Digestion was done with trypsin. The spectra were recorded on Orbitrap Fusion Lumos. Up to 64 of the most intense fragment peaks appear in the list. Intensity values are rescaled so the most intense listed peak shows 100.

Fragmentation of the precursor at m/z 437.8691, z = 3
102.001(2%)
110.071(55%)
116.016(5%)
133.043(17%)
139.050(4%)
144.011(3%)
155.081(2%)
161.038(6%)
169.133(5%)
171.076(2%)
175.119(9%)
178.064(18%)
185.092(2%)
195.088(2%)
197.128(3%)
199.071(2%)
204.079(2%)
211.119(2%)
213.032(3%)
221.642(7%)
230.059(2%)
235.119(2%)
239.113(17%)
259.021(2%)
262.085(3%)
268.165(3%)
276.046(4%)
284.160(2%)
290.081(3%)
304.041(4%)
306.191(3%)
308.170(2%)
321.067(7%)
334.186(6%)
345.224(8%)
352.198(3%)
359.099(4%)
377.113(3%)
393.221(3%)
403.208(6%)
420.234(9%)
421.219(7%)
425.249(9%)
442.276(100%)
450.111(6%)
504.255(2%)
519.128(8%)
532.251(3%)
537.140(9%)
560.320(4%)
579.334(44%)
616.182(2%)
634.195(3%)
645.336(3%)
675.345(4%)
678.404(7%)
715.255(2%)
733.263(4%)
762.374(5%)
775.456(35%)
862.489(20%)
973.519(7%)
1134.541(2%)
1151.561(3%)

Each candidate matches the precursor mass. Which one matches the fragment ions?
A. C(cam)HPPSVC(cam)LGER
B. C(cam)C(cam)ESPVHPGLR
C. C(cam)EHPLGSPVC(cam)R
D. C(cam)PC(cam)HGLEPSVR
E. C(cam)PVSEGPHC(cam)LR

Answer: B

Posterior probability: 99%
Annotation:
m/z 175.119: y1
m/z 345.224: y3
m/z 442.276: y4
m/z 221.642: y4++
m/z 579.334: y5
m/z 678.404: y6
m/z 775.456: y7
m/z 862.489: y8
m/z 1151.561: y10
m/z 321.067: b2
m/z 450.111: b3
m/z 537.140: b4
m/z 634.195: b5
m/z 733.263: b6
m/z 425.249: y4-NH3
m/z 973.519: y9-H2O
m/z 1134.541: y10-NH3
m/z 519.128: b4-H2O
m/z 616.182: b5-H2O
m/z 715.255: b6-H2O
m/z 133.043: a1
m/z 155.081: internal-PG
m/z 169.133: internal-PV-CO
m/z 185.092: internal-SP
m/z 197.128: internal-PV
m/z 235.119: internal-HP
m/z 262.085: internal-C(cam)E-CO
m/z 268.165: internal-PGL
m/z 284.160: internal-SPV
m/z 290.081: internal-C(cam)E
m/z 334.186: internal-PVH
m/z 359.099: internal-C(cam)ES-H2O
m/z 377.113: internal-C(cam)ES
m/z 421.219: internal-SPVH
m/z 110.071: imm(H)